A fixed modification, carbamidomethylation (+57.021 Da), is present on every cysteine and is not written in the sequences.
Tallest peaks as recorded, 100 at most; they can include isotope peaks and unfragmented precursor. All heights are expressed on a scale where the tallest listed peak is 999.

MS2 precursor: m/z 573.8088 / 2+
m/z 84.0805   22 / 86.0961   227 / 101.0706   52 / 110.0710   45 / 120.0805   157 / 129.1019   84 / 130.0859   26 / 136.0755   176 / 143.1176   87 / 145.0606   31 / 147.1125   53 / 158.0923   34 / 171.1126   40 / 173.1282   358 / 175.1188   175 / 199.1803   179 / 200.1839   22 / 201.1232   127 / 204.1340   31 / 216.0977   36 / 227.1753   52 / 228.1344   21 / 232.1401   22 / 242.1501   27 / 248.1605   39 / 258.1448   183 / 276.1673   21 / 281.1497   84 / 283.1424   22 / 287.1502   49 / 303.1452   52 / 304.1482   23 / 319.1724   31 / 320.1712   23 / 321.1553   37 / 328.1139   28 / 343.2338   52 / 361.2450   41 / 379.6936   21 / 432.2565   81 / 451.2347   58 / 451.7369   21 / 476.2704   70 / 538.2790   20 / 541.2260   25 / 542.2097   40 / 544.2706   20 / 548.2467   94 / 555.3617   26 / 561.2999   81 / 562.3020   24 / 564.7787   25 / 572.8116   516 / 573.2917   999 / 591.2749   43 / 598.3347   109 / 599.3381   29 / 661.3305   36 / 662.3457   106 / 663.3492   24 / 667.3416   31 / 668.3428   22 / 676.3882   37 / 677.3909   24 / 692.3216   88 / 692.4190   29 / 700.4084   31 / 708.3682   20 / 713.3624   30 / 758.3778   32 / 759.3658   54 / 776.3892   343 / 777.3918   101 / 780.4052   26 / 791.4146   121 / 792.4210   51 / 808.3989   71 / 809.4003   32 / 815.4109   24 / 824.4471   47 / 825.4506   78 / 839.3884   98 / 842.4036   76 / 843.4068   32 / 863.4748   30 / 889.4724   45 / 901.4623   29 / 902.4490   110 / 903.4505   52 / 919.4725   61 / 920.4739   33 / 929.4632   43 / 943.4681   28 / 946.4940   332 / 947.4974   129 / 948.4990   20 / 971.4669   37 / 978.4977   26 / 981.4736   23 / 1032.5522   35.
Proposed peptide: SLGINTELSGR [confident]
Modified residues: none
Molecular formula: C47H83N15O18
Error: -0.9 ppm
Backbone bonds with an ion: 9 of 10
Source protein: Lipoyl synthase (lipA, A0A2M8TQ23)
Residues: 113-123
Species: Prevotella intermedia
Observed mass: 1145.603 Da
Order taken from the database: S1-L2
Interpreted peaks: 86.0961 is imm(L/I) | 143.1176 is int(LG-CO) | 145.0606 is int(SG) | 158.0923 is y1-NH3 | 171.1126 is int(LG) | 173.1282 is a2 | 175.1188 is y1 | 201.1232 is b2 | 216.0977 is int(NT) | 228.1344 is int(IN) | 232.1401 is y2 | 258.1448 is b3 | 281.1497 is y5 2+ | 319.1724 is y3 | 379.6936 is y7-H2O 2+ | 432.2565 is y4 | 544.2706 is y5-NH3 | 561.2999 is y5 | 562.3020 is y5 isotope | 662.3457 is y6 | 663.3492 is y6 isotope | 758.3778 is y7-H2O | 759.3658 is y7-NH3 | 776.3892 is y7 | 777.3918 is y7 isotope | 889.4724 is y8 | 929.4632 is y9-NH3 | 946.4940 is y9 | 947.4974 is y9 isotope | 948.4990 is y9 2nd isotope
Likely also present: FREDLFYR (2+, m/z 573.29): 548.2467 is b4 | 598.3347 is y4 | 661.3305 is b5 | 713.3624 is y5 | 808.3989 is b6 | 842.4036 is y6 | 971.4669 is b7

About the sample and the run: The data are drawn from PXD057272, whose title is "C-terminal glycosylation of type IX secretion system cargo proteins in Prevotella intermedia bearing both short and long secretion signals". Material from Prevotella intermedia ATCC 25611 = DSM 20706 was analysed. Anaerobic culture 24 h; membrane, vesicle and culture fluid fractions; partial TFMS deglycosylation; SDS-PAGE into 12 gel segments, in-gel trypsin digestion; nanoLC-MS/MS on Orbitrap Fusion Lumos with FAIMS (-25/-45 V), HCD and targeted CID. Experimental condition: strain: ATCC 25611; medium: brain-heart infusion and tryptic soy broth with hemin, vitamin K and cysteine; time: 24 h growth. Digestion enzyme: trypsin. Run on Orbitrap Fusion Lumos.